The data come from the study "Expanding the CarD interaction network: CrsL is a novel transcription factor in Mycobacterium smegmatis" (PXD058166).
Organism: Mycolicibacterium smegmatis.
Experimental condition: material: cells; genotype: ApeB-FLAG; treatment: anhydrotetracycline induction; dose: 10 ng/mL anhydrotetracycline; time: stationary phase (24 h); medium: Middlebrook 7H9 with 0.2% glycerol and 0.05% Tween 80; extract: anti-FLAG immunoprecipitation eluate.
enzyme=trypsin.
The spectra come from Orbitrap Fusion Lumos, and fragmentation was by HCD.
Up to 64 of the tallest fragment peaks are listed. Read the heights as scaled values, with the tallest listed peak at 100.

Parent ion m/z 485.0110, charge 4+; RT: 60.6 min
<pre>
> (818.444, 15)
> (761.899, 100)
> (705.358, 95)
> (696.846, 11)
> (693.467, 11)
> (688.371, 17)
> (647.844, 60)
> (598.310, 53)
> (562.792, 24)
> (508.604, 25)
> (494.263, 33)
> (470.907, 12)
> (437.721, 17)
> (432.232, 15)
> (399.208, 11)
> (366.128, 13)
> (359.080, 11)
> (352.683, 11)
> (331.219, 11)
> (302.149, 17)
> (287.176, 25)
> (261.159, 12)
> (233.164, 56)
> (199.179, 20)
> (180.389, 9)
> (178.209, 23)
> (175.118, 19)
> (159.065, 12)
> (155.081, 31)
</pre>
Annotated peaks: 175.118 -> y1 | 331.219 -> y2 | 287.176 -> y4^2 | 688.371 -> y5 | 437.721 -> y7^2 | 494.263 -> y8^2 | 562.792 -> y9^2 | 598.310 -> y10^2 | 399.208 -> y10^3 | 647.844 -> y11^2 | 432.232 -> y11^3 | 705.358 -> y12^2 | 761.899 -> y13^2 | 818.444 -> y14^2 | 155.081 -> b2 | 302.149 -> b3 | 696.846 -> y12-NH3^2 | 233.164 -> int(FL-CO) | 261.159 -> int(FL)
Shortlist:
  GPFLLDVAHLADDIERR	firm, 99%
PTMs: none
Formula: C86H137N25O26
Theoretical neutral mass: 1936.0167 Da
Precursor mass error: -0.9 ppm
Bonds covered: 13 of 16
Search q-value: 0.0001
Source protein: Hydrolase, alpha/beta fold family protein, putative (MSMEG_1655, A0QSZ4)
Order not fixed by the main ion series: G1-P2, A11-D12, I14-E15